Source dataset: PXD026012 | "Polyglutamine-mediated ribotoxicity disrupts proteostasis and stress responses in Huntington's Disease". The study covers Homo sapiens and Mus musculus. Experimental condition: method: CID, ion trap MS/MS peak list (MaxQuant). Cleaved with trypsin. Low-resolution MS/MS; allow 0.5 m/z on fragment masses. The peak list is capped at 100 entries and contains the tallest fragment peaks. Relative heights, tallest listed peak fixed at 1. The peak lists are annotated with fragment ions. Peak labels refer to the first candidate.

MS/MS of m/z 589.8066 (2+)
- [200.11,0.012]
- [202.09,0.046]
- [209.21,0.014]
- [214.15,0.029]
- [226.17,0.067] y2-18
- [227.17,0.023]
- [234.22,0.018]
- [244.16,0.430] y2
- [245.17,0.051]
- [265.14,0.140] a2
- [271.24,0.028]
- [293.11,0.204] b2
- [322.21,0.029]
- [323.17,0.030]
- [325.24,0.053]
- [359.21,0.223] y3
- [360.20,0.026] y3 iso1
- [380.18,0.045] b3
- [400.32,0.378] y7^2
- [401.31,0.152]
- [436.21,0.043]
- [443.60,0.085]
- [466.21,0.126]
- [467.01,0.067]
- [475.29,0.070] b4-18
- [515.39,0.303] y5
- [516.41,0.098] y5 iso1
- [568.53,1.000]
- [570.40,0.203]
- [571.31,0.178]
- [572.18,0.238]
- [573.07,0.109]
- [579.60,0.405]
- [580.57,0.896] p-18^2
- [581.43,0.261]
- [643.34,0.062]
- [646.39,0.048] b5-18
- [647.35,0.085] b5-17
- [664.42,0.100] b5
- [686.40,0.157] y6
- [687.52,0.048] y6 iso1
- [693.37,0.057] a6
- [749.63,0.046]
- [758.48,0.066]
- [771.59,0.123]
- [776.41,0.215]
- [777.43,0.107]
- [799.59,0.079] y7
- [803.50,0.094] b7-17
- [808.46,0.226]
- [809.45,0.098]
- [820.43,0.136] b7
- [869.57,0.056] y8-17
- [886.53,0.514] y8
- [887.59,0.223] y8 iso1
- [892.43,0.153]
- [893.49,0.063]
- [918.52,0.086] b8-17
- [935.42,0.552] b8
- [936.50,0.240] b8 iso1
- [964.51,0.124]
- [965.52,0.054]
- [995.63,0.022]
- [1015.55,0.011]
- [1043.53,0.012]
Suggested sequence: YESLK[+43.0058]GVDPK
Conf.: highly likely, 90%
Formula: C52H83N13O18
Calculated monoisotopic mass: 1177.5979 Da
Mass error: +0.6 ppm
Explained intensity: 54%
Observed mass: 1177.599 Da
Residues whose order the peaks leave open: Y1-E2, G6-V7, P9-K10